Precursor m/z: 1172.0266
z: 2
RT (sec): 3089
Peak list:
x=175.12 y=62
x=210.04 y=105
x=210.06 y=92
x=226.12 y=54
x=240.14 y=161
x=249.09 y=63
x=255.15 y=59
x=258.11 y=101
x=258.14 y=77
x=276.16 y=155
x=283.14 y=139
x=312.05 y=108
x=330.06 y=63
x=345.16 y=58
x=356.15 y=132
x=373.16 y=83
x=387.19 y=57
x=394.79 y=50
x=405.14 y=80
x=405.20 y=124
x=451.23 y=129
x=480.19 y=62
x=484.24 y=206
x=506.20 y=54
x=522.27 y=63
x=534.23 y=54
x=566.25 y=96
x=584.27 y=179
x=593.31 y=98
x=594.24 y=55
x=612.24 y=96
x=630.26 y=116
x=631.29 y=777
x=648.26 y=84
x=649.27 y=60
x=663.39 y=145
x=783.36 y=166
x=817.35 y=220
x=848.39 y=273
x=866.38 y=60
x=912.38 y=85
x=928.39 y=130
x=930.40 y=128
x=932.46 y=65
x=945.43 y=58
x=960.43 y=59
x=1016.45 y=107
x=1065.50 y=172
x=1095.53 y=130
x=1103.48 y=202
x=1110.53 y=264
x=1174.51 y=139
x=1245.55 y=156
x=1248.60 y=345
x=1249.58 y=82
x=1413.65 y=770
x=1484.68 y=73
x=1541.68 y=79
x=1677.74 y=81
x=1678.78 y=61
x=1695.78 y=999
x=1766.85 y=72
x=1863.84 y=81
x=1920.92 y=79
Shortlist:
- SSTM[Oxidation]GPAPGGAPAAASAQGEPEEKE (confident)
Modified residues: oxidation on M4; Chemical formula: C95H151N27O40S; Theoretical neutral mass: 2342.0332 Da; Protein match: Uncharacterized protein (C32E8.4, P91126); Location: 36-60; Species: Caenorhabditis elegans; Neutral mass: 2342.039 Da; Order taken from the database: S1-M4, P8-G9, P12-A13, G19-E20, K24-E25
Fragment assignments: 226.12 -> internal GPA, 240.14 -> internal APA, 249.09 -> internal TM[Oxidation], 258.11 -> b3-18, 258.14 -> y2-18, 276.16 -> y2, 283.14 -> internal APGG, 356.15 -> internal EPE, 387.19 -> y3-18, 405.14 -> b4-18, 405.20 -> y3, 451.23 -> internal PAPGGA, 534.23 -> y4, 584.27 -> b7-64, 630.26 -> b7-18, 631.29 -> y5, 648.26 -> b7, 817.35 -> y7, 848.39 -> y18(2+), 912.38 -> b11-18, 928.39 -> y8-17, 930.40 -> b11, 932.46 -> y20(2+), 945.43 -> y8, 1016.45 -> y9, 1103.48 -> y10, 1174.51 -> y11, 1245.55 -> y12, 1413.65 -> y14, 1484.68 -> y15, 1541.68 -> y16, 1677.74 -> y18-18, 1678.78 -> y18-17, 1695.78 -> y18, 1766.85 -> y19, 1863.84 -> y20, 1920.92 -> y21

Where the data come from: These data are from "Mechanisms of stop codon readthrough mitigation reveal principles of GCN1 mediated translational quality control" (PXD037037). Species listed for the study: Caenorhabditis elegans and Homo sapiens. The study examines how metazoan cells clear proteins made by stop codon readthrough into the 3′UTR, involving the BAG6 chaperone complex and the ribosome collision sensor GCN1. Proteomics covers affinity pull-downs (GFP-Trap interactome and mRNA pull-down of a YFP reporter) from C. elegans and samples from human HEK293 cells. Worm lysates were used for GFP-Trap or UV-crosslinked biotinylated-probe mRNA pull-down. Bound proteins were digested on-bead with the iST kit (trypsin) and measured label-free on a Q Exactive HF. The peptides result from digestion with trypsin. The instrument was Q Exactive HF, and the fragmentation method was HCD.